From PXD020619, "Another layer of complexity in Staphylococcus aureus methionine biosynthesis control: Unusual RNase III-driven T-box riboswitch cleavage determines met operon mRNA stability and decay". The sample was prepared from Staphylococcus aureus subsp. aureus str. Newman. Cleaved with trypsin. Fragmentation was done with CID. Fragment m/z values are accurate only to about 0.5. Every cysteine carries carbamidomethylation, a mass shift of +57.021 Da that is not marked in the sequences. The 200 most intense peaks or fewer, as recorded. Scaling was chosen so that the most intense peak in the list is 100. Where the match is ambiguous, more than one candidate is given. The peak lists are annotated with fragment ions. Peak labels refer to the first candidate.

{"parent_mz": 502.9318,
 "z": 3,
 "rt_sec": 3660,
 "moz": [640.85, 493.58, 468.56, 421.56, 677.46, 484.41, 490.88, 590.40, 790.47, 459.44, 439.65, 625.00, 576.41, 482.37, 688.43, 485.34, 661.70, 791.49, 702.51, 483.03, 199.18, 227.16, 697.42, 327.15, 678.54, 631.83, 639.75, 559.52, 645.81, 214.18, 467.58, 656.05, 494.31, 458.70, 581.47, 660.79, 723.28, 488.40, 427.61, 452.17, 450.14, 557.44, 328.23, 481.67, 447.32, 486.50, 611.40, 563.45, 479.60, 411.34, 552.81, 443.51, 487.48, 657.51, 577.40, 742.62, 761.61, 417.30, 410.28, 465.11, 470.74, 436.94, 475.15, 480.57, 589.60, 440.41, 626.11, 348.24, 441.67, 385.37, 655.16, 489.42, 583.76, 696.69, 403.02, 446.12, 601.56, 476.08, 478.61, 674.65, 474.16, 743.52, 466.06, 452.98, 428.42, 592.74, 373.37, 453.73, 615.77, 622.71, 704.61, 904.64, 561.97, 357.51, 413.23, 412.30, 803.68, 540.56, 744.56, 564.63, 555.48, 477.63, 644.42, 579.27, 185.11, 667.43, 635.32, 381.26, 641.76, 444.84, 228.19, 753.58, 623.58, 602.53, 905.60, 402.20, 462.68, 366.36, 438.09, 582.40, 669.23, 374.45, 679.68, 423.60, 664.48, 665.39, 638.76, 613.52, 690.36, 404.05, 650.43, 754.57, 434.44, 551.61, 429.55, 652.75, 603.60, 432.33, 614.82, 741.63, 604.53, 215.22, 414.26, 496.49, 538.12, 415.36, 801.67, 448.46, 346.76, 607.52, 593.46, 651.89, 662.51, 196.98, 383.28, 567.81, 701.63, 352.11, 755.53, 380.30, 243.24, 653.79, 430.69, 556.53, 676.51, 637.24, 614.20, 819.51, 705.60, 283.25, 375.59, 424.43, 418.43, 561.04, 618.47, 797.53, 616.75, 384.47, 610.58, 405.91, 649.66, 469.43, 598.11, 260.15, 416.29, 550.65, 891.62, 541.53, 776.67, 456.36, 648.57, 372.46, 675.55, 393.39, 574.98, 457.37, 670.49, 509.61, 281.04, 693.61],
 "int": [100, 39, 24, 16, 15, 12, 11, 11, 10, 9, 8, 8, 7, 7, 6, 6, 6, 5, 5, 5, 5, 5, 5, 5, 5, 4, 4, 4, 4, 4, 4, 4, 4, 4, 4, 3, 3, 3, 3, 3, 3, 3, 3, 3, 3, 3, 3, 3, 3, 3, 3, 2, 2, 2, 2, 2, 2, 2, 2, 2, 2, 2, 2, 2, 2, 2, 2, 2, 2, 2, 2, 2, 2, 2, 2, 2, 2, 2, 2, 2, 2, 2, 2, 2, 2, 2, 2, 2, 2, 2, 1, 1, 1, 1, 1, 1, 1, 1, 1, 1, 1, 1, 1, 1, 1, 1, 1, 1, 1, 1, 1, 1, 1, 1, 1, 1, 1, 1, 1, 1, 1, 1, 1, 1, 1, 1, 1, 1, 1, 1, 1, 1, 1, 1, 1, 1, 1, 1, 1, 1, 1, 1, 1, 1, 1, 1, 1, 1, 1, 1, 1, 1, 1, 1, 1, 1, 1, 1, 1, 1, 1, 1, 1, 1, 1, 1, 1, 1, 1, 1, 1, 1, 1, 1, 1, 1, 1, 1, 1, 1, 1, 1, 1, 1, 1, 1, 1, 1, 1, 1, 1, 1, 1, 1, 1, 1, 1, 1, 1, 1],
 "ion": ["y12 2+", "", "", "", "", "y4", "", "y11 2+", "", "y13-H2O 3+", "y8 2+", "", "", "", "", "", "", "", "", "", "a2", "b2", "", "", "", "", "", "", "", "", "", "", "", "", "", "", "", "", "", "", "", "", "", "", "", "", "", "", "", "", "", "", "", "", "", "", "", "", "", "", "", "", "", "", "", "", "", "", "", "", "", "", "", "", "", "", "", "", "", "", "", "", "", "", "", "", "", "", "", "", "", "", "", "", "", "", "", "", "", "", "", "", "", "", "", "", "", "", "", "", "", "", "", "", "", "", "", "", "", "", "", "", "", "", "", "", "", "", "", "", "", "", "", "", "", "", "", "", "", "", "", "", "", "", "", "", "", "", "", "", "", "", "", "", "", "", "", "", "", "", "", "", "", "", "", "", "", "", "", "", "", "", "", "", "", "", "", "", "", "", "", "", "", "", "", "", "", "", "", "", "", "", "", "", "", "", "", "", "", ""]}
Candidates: {"LLTGEDGEHAVLSR[Label:13C(6)15N(4)]": "confident"}
Modified residues: a heavy SILAC label on R14
Monoisotopic mass: 1505.7713 Da
Bonds covered: 4 of 13
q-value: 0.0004
Source protein: UPF0355 protein SAV0387 (SAV0387, Q99WJ2)
Protein positions: 64-77
Precursor neutral mass: 1505.774 Da